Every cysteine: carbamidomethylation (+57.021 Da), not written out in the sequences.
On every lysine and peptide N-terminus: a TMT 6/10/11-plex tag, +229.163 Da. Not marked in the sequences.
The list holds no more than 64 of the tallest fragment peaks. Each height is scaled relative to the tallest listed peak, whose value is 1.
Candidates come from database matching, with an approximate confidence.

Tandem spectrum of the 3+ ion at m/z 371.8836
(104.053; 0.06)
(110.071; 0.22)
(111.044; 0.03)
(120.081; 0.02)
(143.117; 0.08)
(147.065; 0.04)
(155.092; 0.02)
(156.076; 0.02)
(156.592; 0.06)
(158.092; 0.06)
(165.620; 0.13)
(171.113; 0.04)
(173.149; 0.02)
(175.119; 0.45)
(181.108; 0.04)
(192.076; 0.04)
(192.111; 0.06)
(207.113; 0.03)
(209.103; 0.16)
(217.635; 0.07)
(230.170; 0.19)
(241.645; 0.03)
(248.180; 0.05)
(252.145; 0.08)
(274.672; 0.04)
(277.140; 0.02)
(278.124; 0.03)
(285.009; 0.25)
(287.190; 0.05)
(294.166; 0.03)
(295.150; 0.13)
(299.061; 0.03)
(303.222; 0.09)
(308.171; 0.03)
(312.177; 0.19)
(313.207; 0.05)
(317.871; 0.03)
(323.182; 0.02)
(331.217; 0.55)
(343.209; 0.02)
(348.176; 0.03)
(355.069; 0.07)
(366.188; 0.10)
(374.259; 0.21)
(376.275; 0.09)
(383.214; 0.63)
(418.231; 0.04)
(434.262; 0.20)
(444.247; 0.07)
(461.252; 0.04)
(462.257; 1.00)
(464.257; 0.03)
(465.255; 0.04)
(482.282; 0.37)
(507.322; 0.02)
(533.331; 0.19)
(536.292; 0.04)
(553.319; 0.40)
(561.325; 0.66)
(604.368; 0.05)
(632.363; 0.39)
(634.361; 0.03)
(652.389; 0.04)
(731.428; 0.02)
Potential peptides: {"TMVAVAHR": "confident"}
Chemical formula: C45[13C]4H85N14[15N]O12S
Cleavages seen: 7 of 7
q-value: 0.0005
Precursor neutral mass: 1112.629 Da
Order not shown by the fragments: none
Annotation: 104.053: imm M, 110.071: imm H, 143.117: internal VA-CO, 156.592: y2++, 158.092: y1-NH3, 171.113: internal VA, 175.119: y1, 181.108: internal AH-CO, 192.111: y3++, 209.103: internal AH, 230.170: cleaved tag, 241.645: y4++, 294.166: y2-H2O, 295.150: y2-NH3, 303.222: a1, 308.171: internal VAH, 312.177: y2, 331.217: b1, 366.188: y3-NH3, 383.214: y3, 434.262: a2, 444.247: b2-H2O, 462.257: b2, 465.255: y4-NH3, 482.282: y4, 533.331: a3, 536.292: y5-NH3, 553.319: y5, 561.325: b3, 604.368: a4, 632.363: b4, 652.389: y6, 731.428: b5

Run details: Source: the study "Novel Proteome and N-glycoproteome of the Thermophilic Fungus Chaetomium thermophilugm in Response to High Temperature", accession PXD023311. Sample: Thermochaetoides thermophila. Sample conditions: strain: CGMCC 3.17990; material: mycelium; medium: CCM medium; time: 3 days growth; temperature: 30, 50 and 55 °C mixed in one TMT set; fraction: 5. Digested with trypsin. Which instrument and fragmentation? Q Exactive Plus and HCD.